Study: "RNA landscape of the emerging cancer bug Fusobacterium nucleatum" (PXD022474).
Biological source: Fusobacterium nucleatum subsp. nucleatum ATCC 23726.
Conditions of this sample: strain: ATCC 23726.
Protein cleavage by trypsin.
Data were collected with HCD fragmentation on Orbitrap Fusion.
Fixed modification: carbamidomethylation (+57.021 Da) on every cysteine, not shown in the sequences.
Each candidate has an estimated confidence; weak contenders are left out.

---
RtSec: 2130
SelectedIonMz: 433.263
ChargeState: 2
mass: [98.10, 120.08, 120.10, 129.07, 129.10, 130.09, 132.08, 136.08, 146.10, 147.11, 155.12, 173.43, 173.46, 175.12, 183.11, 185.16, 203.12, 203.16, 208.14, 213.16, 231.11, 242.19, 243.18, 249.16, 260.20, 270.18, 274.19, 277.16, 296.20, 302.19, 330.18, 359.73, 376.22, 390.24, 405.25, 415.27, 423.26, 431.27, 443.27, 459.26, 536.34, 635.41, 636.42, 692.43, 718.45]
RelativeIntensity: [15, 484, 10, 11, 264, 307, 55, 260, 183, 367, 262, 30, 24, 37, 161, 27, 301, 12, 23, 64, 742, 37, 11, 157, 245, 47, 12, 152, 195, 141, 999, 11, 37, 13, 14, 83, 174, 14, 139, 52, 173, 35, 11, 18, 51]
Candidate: [Delta:H(2)C(2)]-FGVIYLK [good]
PTMs: an acetaldehyde adduct on the N-terminus
Monoisotopic mass: 864.5109 Da
Backbone bonds with an ion: 6 of 6
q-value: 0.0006
Protein: YARHG domain-containing protein (HMPREF0397_1238, D5RDF3)
Position in protein: 254-260
Measured neutral mass: 864.511 Da
Order not shown by the fragments: none
What each peak is:
- y1, 147.11
- y2, 260.20
- y3, 423.26
- y4, 536.34
- y5, 635.41
- y6, 692.43
- b2, 231.11
- b3, 330.18
- b4, 443.27
- y1-H2O, 129.10
- y1-NH3, 130.09
- y2-H2O, 242.19
- y3-H2O, 405.25
- a1, 146.10
- a2, 203.12
- a3, 302.19
- a4, 415.27
- int(VI-CO), 185.16
- int(VI), 213.16
- int(IY-CO), 249.16
- int(GVI), 270.18
- int(IY), 277.16
- int(VIY), 376.22
- imm. F, 120.08
- imm. Y, 136.08